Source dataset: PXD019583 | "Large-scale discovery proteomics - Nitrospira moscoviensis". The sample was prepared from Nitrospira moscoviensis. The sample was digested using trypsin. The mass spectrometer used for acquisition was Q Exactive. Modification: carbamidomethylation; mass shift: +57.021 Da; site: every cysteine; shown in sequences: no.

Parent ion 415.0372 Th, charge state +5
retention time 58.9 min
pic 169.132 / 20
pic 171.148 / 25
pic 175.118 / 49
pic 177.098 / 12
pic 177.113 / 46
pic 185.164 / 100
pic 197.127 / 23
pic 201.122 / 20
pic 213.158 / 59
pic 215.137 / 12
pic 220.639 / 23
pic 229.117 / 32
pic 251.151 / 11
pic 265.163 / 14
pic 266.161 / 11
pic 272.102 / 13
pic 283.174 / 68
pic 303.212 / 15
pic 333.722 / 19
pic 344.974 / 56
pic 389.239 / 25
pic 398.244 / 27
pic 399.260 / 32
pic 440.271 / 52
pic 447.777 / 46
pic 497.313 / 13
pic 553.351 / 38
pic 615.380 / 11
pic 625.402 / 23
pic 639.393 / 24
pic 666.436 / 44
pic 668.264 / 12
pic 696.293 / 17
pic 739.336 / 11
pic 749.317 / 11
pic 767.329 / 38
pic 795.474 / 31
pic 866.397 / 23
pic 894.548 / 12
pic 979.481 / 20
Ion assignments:
175.118	y1+
185.164	a2+
201.122	int. VE-CO
213.158	b2+
220.639	y3++
229.117	int. VE
251.151	int. LH
266.161	int. HK
303.212	y2+
333.722	y5++
389.239	y6-H2O++
398.244	y6++
440.271	y3+
447.777	y7++
497.313	y8++
553.351	y4+
666.436	y5+
795.474	y6+
894.548	y7+
979.481	b10+
Shortlist: {"IVVDATGHDAVVVELLHKR": "99%"}
Mods: none
Explained intensity: 57%
Bond coverage: 10 of 18
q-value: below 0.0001
Protein: Thiamine thiazole synthase (thi4, A0A0K2G8T3)
Residues: 175-193
Taxon: Nitrospira moscoviensis
Order not fixed by the main ion series: I1-V2, V3-A10